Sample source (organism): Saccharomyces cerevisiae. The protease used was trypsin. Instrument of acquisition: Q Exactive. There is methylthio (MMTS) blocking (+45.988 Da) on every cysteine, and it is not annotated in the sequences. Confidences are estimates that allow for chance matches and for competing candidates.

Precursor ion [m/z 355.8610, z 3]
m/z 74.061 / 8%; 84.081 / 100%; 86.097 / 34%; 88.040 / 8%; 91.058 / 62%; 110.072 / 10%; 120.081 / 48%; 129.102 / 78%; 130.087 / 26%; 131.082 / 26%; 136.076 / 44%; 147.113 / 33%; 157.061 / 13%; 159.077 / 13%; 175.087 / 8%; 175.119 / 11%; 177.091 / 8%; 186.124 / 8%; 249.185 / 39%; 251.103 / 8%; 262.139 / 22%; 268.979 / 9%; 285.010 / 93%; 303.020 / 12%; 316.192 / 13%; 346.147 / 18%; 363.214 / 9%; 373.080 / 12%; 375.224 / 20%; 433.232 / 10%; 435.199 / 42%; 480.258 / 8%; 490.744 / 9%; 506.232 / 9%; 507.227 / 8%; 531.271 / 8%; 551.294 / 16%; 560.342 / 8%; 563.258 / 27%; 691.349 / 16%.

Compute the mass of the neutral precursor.
Neutral mass = 3 × (m/z − 1.00728) = 1064.561 Da.

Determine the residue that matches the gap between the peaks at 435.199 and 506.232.
For a gap of 71.033, the match is alanine (A), with residue mass 71.037.

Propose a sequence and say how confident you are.
#1 YRDAGKIDK (confidence 0.99)

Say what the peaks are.
- y1, 147.113
- y1++, 74.061
- y2, 262.139
- y3, 375.224
- y5, 560.342
- y6++, 316.192
- b3, 435.199
- b4, 506.232
- b5, 563.258
- b6, 691.349
- y1-H2O, 129.102
- y1-NH3, 130.087
- imm(K-NH3), 84.081
- imm(L/I), 86.097
- imm(D), 88.040
- imm(Y), 136.076

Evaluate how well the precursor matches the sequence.
Since the calculated m/z is 355.8611, the error works out to -0.3 ppm.

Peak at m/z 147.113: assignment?
The peak at m/z 147.113 belongs to y1, i.e. the last residue (K), charge 1+.

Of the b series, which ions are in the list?
b3, b4, b5 and b6.